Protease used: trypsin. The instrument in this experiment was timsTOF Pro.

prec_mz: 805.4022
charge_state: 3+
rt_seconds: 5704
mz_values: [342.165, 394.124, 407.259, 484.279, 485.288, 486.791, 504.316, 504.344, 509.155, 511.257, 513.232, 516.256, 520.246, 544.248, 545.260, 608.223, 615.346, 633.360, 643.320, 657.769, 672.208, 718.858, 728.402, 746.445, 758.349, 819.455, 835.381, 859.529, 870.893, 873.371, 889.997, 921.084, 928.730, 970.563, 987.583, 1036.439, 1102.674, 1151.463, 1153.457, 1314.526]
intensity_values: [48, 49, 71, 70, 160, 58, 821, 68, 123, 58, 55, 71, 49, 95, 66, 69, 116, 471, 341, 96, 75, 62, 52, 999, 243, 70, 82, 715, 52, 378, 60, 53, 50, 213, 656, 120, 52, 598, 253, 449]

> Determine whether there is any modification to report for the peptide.
Negative.

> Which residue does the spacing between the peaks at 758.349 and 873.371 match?
Subtraction gives 115.022, which matches the residue mass of aspartate (D) (115.027).

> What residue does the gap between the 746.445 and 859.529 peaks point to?
The match is leucine or isoleucine (L/I): gap 113.084, residue mass 113.084.

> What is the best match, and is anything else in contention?
HGSVYVDDYDYLKIIEPFLK (0.90)

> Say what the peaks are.
* 394.124 = internal-DDY
* 407.259 = y3
* 504.316 = y4
* 509.155 = internal-DDYD
* 516.256 = a5
* 544.248 = b5
* 615.346 = y5-H2O
* 633.360 = y5
* 643.320 = b6
* 657.769 = b11++
* 746.445 = y6
* 758.349 = b7
* 859.529 = y7
* 873.371 = b8
* 1036.439 = b9
* 1151.463 = b10
* 1314.526 = b11

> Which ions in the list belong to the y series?
y3, y4, y5, y6 and y7.

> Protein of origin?
Uncharacterized protein (EDS130_LOCUS45063, A0A815W814, Adineta ricciae), residues 79 to 98 (not unique: other genes encoding it, 3).

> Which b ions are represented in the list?
b5, b6, b7, b8, b9, b10 and b11.

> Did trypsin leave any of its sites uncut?
After K13; 1 in total.